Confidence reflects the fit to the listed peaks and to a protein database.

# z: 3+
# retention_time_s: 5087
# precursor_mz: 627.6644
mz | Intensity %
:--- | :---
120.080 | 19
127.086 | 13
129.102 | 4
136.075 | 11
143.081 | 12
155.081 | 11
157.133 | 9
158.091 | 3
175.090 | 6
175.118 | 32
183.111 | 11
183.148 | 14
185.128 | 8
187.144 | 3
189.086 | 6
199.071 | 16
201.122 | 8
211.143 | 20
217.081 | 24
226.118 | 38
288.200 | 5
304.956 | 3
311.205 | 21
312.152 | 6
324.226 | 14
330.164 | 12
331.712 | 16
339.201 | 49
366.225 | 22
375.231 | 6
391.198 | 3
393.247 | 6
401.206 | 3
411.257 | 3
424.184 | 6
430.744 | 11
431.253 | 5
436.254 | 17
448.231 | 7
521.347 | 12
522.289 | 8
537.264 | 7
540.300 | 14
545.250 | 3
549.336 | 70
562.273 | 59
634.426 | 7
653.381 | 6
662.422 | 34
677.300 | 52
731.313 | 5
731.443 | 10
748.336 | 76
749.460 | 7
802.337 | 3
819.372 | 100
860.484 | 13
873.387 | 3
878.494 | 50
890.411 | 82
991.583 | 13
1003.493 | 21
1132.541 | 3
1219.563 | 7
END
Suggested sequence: PGALPLLSELAAADNC[Carbamidomethyl]LR
Reliability: 99%
Modifications: carbamidomethylation on C16
Mass error: -6.0 ppm
Intensity explained: 86%
Cleavages seen: 16 of 17
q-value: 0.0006
Protein: Leucine-rich repeat-containing protein 47 (Lrrc47, Q505F5)
Protein positions: 177-194
Residues whose order the peaks leave open: P1-G2
Fragment assignments: [(127.086, "a2"), (143.081, "internal-AA"), (155.081, "b2"), (157.133, "internal-AL-CO"), (158.091, "y1-NH3"), (175.118, "y1"), (183.111, "internal-LS-H2O"), (183.148, "internal-LP-CO"), (185.128, "internal-AL"), (189.086, "internal-SE-CO"), (199.071, "internal-SE-H2O"), (201.122, "internal-LS"), (211.143, "internal-LP"), (217.081, "internal-SE"), (226.118, "b3"), (288.200, "y2"), (311.205, "a4"), (312.152, "internal-LSE-H2O"), (324.226, "internal-LPL"), (330.164, "internal-LSE"), (339.201, "b4"), (411.257, "internal-PLLS"), (436.254, "b5"), (448.231, "y3"), (540.300, "internal-PLLSE"), (545.250, "y4-NH3"), (549.336, "b6"), (562.273, "y4"), (634.426, "a7"), (653.381, "internal-PLLSEL"), (662.422, "b7"), (677.300, "y5"), (731.313, "y6-NH3"), (731.443, "b8-H2O"), (748.336, "y6"), (819.372, "y7"), (860.484, "b9-H2O"), (873.387, "y8-NH3"), (878.494, "b9"), (890.411, "y8"), (991.583, "b10"), (1003.493, "y9"), (1132.541, "y10"), (1219.563, "y11")]

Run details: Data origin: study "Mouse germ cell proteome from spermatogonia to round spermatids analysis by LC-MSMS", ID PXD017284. The sample derives from Mus musculus. The proteins underwent trypsin digestion. The spectra come from Q Exactive HF, and fragmentation was by HCD.